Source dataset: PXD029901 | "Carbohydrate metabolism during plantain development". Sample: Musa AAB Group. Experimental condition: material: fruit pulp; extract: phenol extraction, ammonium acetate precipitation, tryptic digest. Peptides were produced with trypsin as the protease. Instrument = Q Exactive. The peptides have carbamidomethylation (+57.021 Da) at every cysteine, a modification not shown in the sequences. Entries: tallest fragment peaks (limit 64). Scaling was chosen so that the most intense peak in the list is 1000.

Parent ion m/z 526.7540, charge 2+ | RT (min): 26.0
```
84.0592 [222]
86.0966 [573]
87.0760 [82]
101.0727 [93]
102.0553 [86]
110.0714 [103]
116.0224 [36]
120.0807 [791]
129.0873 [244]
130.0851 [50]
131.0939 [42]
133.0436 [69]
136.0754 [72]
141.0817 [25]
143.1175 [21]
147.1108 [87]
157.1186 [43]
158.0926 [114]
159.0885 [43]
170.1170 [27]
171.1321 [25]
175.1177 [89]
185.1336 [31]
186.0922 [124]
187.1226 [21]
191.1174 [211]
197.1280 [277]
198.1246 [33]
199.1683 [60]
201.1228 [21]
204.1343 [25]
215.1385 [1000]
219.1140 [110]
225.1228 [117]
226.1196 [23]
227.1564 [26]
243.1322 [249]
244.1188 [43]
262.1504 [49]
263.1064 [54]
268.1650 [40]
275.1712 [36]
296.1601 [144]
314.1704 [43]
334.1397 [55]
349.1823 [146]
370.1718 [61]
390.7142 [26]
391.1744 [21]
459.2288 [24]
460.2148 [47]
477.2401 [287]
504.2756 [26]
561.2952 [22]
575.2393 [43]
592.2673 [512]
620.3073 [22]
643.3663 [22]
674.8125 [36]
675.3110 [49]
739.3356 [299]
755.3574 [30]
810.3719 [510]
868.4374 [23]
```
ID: EIAFDQSSR
Confidence: 0.99
Other possibilities: n/a
Molecular formula: C44H69N13O17
Intensity explained: 70%
Bond coverage: 7 of 8
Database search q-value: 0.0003
Order not shown by the fragments: E1-I2
Assigned peaks: Imm-L/I (86.0966), a1 (102.0553), Imm-F (120.0807), y1-NH3 (158.0926), y1 (175.1177), internal AF-CO (191.1174), a2 (215.1385), internal AF (219.1140), b2-H2O (225.1228), b2 (243.1322), y2 (262.1504), b3-H2O (296.1601), b3 (314.1704), internal AFD (334.1397), y3 (349.1823), y6^2+ (370.1718), y4-H2O (459.2288), y4-NH3 (460.2148), y4 (477.2401), y5-NH3 (575.2393), y5 (592.2673), y6 (739.3356), y7 (810.3719)